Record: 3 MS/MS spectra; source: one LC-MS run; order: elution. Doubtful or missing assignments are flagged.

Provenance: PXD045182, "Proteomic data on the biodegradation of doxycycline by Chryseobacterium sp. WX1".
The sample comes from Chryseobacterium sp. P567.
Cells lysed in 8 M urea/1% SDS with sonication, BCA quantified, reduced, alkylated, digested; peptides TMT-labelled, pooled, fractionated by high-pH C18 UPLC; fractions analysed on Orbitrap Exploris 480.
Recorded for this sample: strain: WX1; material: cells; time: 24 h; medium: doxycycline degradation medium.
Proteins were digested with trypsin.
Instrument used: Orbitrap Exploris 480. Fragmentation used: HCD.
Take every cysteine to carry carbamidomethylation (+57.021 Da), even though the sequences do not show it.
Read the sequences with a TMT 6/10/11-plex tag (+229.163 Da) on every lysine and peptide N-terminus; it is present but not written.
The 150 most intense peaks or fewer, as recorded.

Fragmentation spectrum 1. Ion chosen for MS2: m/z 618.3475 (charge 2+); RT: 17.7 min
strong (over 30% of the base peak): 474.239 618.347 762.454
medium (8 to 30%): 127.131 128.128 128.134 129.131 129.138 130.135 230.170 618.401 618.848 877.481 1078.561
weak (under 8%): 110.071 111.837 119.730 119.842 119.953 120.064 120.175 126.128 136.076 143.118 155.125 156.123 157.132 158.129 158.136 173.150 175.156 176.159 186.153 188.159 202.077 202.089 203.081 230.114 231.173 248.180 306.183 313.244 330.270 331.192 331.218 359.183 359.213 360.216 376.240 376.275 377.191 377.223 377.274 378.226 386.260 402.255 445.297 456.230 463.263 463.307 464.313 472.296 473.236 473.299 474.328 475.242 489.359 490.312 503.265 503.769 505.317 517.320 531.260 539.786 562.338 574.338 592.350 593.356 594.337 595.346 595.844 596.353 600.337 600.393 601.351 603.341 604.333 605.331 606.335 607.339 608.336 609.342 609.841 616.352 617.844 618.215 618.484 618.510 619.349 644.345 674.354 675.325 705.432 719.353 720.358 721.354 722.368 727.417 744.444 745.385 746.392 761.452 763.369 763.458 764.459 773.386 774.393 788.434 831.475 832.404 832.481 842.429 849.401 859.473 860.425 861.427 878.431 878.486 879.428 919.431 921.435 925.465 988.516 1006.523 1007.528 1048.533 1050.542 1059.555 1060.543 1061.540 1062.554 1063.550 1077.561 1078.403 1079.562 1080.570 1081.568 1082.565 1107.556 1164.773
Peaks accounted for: no ion series assigned
Interpretation: no reliable match

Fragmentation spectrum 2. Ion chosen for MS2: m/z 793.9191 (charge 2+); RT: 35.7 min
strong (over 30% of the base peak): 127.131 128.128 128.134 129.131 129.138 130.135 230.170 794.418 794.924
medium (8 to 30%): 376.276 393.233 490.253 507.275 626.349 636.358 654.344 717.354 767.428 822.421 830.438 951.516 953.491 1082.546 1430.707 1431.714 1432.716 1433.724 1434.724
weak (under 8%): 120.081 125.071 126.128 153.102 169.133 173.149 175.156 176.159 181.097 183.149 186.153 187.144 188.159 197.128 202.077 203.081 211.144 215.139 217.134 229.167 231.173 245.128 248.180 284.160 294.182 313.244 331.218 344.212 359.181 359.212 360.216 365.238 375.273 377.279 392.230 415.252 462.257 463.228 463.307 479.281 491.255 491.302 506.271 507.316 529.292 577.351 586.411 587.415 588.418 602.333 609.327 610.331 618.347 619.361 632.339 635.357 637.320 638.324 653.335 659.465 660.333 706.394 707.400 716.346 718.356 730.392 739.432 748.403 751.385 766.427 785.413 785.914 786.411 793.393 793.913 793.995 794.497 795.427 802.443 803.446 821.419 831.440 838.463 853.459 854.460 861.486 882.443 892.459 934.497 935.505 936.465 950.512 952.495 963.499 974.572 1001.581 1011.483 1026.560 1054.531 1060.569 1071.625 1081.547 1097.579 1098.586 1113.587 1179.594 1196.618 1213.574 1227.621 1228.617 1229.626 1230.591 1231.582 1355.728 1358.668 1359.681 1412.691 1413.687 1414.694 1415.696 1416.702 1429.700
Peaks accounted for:
- Imm-F, 120.081
- reporter, 126.128
- reporter, 127.131
- reporter, 128.128
- reporter, 128.134
- reporter, 129.131
- reporter, 129.138
- reporter, 130.135
- tag ion, 230.170
- tag ion iso1, 231.173
- a1, 331.218
- b1, 359.212
- b1 iso1, 360.216
- y1, 376.276
- y1 iso1, 377.279
- a2, 462.257
- y2, 463.307
- b2, 490.253
- b2 iso1, 491.255
- y3, 577.351
- a3, 609.327
- a3 iso1, 610.331
- b3, 637.320
- b3 iso1, 638.324
- y4, 706.394
- y4 iso1, 707.400
- parent²⁺, 793.913
- y5, 853.459
- y6, 950.512
- y7, 1097.579
Interpretation: EMFPFENSK
Conf.: 90%
Other possibilities: n/a
Mass error: +1.3 ppm | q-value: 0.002

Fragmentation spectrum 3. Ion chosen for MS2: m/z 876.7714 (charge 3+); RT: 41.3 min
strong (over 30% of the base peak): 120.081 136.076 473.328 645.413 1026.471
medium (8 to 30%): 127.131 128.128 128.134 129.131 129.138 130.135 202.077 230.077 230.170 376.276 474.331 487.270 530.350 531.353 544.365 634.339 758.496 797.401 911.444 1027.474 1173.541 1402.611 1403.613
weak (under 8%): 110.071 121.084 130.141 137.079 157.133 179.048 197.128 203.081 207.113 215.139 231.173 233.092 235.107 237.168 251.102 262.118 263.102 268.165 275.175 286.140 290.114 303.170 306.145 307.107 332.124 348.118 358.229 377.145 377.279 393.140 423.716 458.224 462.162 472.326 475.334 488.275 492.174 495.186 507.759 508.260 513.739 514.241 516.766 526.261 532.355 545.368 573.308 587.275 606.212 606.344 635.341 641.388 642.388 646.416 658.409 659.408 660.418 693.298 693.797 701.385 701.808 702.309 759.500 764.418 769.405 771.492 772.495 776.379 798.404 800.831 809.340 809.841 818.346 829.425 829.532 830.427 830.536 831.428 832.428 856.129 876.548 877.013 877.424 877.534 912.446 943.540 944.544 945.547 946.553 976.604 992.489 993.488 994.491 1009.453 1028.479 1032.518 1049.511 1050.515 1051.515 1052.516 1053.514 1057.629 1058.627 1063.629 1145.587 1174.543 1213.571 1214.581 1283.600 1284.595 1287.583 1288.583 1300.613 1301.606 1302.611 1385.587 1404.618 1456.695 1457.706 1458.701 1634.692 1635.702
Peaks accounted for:
- Imm-F, 120.081
- Imm-F iso1, 121.084
- reporter, 127.131
- reporter, 128.128
- reporter, 128.134
- reporter, 129.131
- reporter, 129.138
- reporter, 130.135
- reporter, 130.141
- Imm-Y, 136.076
- Imm-Y iso1, 137.079
- IT-H2O internal, 197.128
- SF-CO internal, 207.113
- IT internal, 215.139
- ND internal, 230.077
- tag ion, 230.170
- tag ion iso1, 231.173
- YS-H2O internal, 233.092
- SF internal, 235.107
- y2²⁺, 237.168
- YS internal, 251.102
- FN internal, 262.118
- DF internal, 263.102
- SFA internal, 306.145
- b1, 358.229
- y1, 376.276
- NDF internal, 377.145
- y1 iso1, 377.279
- YND internal, 393.140
- y2, 473.328
- y2 iso1, 474.331
- y2 iso2, 475.334
- b2, 487.270
- b2 iso1, 488.275
- DFND internal, 492.174
- y3, 544.365
- y3 iso1, 545.368
- a3, 606.344
- b3, 634.339
- b3 iso1, 635.341
- y4, 645.413
- y4 iso1, 646.416
- y5, 758.496
- y5 iso1, 759.500
- a4, 769.405
- b4, 797.401
- b4 iso1, 798.404
- y6, 829.532
- y6 iso1, 830.536
- b5, 911.444
- b5 iso1, 912.446
- y7, 976.604
- b6-NH3, 1009.453
- b6, 1026.471
- b6 iso1, 1027.474
- b6 iso2, 1028.479
- y8, 1063.629
- b7, 1173.541
- b7 iso1, 1174.543
- b8, 1287.583
- b8 iso1, 1288.583
- b9-NH3, 1385.587
- b9, 1402.611
- b9 iso1, 1403.613
- b9 iso2, 1404.618
- b11-H2O, 1634.692
- b11-H2O iso1, 1635.702
Interpretation: QEFYNDFNDYSFAITAPK
Conf.: 99%
Other possibilities: n/a
Mass error: -1.0 ppm | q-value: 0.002